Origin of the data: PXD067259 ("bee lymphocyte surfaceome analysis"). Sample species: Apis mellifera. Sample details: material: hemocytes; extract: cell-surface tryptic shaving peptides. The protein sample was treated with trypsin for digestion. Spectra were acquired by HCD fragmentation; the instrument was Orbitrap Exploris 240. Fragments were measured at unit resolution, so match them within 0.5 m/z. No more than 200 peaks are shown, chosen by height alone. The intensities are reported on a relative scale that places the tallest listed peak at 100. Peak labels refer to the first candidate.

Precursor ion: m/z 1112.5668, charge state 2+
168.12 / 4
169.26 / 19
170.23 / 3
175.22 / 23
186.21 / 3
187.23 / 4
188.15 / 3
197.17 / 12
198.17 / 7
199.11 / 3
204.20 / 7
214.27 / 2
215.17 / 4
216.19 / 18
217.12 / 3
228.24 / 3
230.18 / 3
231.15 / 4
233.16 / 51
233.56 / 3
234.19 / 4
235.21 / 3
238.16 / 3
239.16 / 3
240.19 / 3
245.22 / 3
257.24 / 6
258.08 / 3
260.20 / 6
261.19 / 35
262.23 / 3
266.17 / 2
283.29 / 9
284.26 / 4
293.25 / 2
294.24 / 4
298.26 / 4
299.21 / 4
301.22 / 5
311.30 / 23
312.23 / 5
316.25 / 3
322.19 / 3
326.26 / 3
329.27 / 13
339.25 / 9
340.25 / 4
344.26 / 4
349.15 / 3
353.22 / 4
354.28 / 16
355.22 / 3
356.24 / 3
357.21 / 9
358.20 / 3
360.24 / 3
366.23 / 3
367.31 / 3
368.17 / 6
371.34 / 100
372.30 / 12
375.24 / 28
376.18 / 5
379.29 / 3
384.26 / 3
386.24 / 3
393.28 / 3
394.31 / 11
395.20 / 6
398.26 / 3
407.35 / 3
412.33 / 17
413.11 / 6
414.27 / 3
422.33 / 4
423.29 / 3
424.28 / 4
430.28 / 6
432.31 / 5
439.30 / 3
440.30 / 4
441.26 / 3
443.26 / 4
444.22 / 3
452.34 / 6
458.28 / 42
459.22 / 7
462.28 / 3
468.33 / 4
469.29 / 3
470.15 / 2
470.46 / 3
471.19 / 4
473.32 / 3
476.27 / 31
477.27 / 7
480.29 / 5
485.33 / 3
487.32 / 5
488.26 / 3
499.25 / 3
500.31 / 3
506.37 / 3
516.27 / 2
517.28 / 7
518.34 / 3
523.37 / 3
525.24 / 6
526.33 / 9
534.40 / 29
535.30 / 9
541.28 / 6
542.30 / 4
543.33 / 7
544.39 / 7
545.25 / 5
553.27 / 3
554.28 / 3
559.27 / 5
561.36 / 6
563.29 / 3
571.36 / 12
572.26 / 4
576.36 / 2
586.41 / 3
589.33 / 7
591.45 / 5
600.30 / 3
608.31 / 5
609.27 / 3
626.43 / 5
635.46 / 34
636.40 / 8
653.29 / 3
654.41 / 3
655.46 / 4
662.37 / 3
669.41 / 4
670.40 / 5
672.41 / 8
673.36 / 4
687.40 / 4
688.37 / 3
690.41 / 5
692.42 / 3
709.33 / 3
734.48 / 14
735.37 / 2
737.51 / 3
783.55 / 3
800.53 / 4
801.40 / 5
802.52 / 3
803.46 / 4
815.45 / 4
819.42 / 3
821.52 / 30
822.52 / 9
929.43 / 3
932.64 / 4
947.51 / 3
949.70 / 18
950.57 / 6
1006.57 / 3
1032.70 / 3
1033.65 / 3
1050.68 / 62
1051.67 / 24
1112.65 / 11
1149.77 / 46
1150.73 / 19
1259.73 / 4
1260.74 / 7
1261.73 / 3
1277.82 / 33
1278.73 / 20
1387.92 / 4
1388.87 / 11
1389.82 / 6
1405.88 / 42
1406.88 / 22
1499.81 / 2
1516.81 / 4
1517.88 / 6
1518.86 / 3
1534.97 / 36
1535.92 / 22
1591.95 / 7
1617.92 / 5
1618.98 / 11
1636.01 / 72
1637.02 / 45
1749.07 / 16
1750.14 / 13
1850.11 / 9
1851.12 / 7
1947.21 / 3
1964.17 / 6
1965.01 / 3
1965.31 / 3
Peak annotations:
m/z 175.22: y1+ +R
m/z 371.34: y3+ +PV
m/z 534.40: y4+ +Y
m/z 635.46: y5+ +T
m/z 734.48: y6+ +V
m/z 821.52: y7+ +S
m/z 949.70: y8+ +Q
m/z 1050.68: y9+ +T
m/z 1149.77: y10+ +V
m/z 1277.82: y11+ +Q
m/z 1405.88: y12+ +Q
m/z 1534.97: y13+ +E
m/z 1636.01: y14+ +T
m/z 1749.07: y15+ +L
m/z 1850.11: y16+ +T
m/z 1964.17: y17+ +N
m/z 261.19: b2+ +M(ox)I
m/z 375.24: b3+ +N
m/z 476.27: b4+ +T
m/z 589.33: b5+ +L
m/z 690.41: b6+ +T
m/z 819.42: b7+ +E
m/z 947.51: b8+ +Q
m/z 257.24: y2-NH3+
m/z 354.28: y3-NH3+
m/z 1032.70: y9-H2O+
m/z 1259.73: y11-H2O+
m/z 1260.74: y11-NH3+
m/z 1387.92: y12-H2O+
m/z 1388.87: y12-NH3+
m/z 1517.88: y13-NH3+
m/z 1617.92: y14-H2O+
m/z 1618.98: y14-NH3+
m/z 357.21: b3-H2O+
m/z 458.28: b4-H2O+
m/z 571.36: b5-H2O+
m/z 672.41: b6-H2O+
m/z 801.40: b7-H2O+
m/z 233.16: a2+
m/z 561.36: a5+
m/z 355.22: y3-NH3+ 13C
m/z 372.30: y3+ 13C
m/z 376.18: b3+ 13C
m/z 477.27: b4+ 13C
m/z 535.30: y4+ 13C
m/z 572.26: b5-H2O+ 13C
m/z 636.40: y5+ 13C
m/z 735.37: y6+ 13C
m/z 822.52: y7+ 13C
m/z 950.57: y8+ 13C
m/z 1051.67: y9+ 13C
m/z 1150.73: y10+ 13C
m/z 1261.73: y11-NH3+ 13C
m/z 1278.73: y11+ 13C
m/z 1389.82: y12-NH3+ 13C
m/z 1406.88: y12+ 13C
m/z 1518.86: y13-NH3+ 13C
m/z 1535.92: y13+ 13C
m/z 1637.02: y14+ 13C
m/z 1750.14: y15+ 13C
m/z 1851.12: y16+ 13C
m/z 1965.01: y17+ 13C
Best candidate: M(ox)INTLTEQQVTQSVTYPVR
Confidence: firm, 99%
Other candidates: nothing close
Modified residues: oxidation on M1
Intensity explained: 65%
Bond coverage: 16 of 18
Taxon: Apis mellifera
Observed mass: 2223.119 Da